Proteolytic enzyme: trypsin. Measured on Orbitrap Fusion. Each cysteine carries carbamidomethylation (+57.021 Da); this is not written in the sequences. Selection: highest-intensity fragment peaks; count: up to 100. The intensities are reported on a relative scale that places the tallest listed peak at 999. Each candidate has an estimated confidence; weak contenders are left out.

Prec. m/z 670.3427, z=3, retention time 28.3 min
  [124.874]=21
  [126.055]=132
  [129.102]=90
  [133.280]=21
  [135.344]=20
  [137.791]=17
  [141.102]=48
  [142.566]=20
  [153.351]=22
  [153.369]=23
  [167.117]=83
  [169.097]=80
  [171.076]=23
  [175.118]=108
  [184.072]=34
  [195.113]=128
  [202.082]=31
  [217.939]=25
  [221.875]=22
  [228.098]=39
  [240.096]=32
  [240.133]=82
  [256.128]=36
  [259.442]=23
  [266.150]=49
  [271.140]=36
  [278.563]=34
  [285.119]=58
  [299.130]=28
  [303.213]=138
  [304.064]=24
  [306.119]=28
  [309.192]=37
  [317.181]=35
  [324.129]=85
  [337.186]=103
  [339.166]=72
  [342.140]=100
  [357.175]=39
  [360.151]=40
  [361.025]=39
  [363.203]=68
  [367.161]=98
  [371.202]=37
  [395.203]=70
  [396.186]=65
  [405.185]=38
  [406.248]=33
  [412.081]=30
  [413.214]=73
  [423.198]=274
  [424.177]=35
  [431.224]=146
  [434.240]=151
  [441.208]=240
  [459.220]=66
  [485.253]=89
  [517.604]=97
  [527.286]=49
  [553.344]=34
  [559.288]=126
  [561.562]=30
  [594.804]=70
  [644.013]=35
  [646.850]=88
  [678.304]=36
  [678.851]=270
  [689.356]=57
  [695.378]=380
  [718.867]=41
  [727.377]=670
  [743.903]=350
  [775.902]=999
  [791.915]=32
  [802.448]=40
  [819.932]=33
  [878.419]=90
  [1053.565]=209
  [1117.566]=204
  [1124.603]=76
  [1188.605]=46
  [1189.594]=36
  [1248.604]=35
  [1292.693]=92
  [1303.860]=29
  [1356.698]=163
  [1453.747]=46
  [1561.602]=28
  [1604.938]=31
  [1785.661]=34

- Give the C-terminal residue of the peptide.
  Arginine, i.e. R.

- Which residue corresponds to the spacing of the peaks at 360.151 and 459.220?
  A residue mass of 99.068, that of valine (V), matches the observed gap of 99.069.

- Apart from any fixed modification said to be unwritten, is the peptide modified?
  Yes. Modification list: oxidation on M14.

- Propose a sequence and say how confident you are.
  1. GGSTGVPPPAAPAM[Oxidation]IEQEKR (99%)

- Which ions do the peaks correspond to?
  141.102  internal PA-CO
167.117  internal PP-CO
169.097  internal PA
175.118  y1
184.072  b3-H2O
195.113  internal PP
202.082  b3
240.133  internal PAA
266.150  internal PPA
285.119  b4-H2O
303.213  y2
337.186  internal PPAA
342.140  b5-H2O
360.151  b5
363.203  internal PPPA
431.224  a6
434.240  internal PPPAA
441.208  b6-H2O
459.220  b6
527.286  y9-CH4SO^2
559.288  y9^2
594.804  y10^2
646.850  y12-CH4SO^2
678.851  y12^2
689.356  y5
695.378  y13-CH4SO^2
718.867  y13-NH3^2
727.377  y13^2
743.903  y14-CH4SO^2
775.902  y14^2
802.448  y6
1053.565  y9-CH4SO
1117.566  y9
1124.603  y10-CH4SO
1188.605  y10
1292.693  y12-CH4SO
1356.698  y12
1453.747  y13

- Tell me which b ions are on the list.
  b3, b5 and b6.

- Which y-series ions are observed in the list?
  y1, y2, y5, y6, y9, y10, y12, y13 and y14.

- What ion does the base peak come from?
  That's y14^2 at m/z 775.902, in other words the last 14 residues (PPPAAPAMIEQEKR), charge 2+.

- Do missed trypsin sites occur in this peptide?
  Number missed: 1, directly after K19.